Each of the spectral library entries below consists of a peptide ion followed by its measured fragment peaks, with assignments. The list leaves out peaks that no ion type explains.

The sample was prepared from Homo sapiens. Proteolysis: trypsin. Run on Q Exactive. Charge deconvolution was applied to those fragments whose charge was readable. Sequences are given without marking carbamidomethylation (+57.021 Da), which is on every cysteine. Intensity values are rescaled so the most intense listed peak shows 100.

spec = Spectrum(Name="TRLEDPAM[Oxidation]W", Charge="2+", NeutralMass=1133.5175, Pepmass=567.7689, mz=[84.045, 86.097, 102.056, 159.092, 205.097, 241.130, 288.134, 352.132, 356.684, 456.223, 500.282, 615.310, 755.399, 783.399, 930.431], rel=[13, 100, 6, 24, 16, 9, 10, 14, 9, 3, 3, 56, 11, 33, 4], assignment=["imm. E-H2O", "imm. L/I", "imm. E", "imm. W", "y1", "b2-NH3", "y2-CH4SO", "y2", "b6 2+", "y4-CH4SO", "b4", "b5", "a7", "b7", "b8"])
Reliability: 90%

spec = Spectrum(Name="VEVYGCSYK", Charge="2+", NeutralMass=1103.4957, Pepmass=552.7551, mz=[84.045, 84.081, 101.108, 102.055, 129.102, 130.086, 133.043, 136.076, 147.113, 201.123, 229.118, 310.176, 397.204, 614.261, 777.324, 876.393], rel=[24, 100, 4, 26, 99, 20, 17, 30, 39, 92, 83, 16, 5, 29, 28, 36], assignment=["imm. E-H2O", "imm. K-NH3", "imm. K", "imm. E", "y1-H2O", "y1-NH3", "imm. C(cam)", "imm. Y", "y1", "a2", "b2", "y2", "y3", "y5", "y6", "y7"])
Reliability: 99%

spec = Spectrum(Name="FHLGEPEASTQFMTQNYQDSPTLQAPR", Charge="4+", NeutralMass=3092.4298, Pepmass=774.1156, mz=[212.103, 227.103, 230.113, 244.093, 255.145, 272.171, 285.134, 292.128, 298.139, 341.171, 343.209, 344.157, 398.218, 406.174, 437.215, 441.214, 471.267, 556.292, 584.281, 584.359, 685.399, 782.454, 810.378, 869.486, 881.417, 950.437, 966.502, 968.452, 984.512, 1112.573, 1197.550, 1389.668], rel=[5, 11, 18, 3, 3, 27, 31, 4, 11, 4, 29, 6, 16, 6, 3, 4, 26, 4, 37, 16, 12, 100, 17, 28, 16, 5, 4, 7, 43, 19, 4, 4], assignment=["int. TQ-H2O", "int. EP", "int. TQ", "int. QD", "y2-NH3", "y2", "b2", "int. YQ", "int. PEA", "b6 2+", "y3", "int. TQN", "b3", "int. QNY", "int. HLGE", "b8 2+", "y4", "a5", "b5", "y5", "y6", "y7", "b7", "y8", "b8", "b9-H2O", "y9-H2O", "b9", "y9", "y10", "b11", "y12"])
Reliability: 99%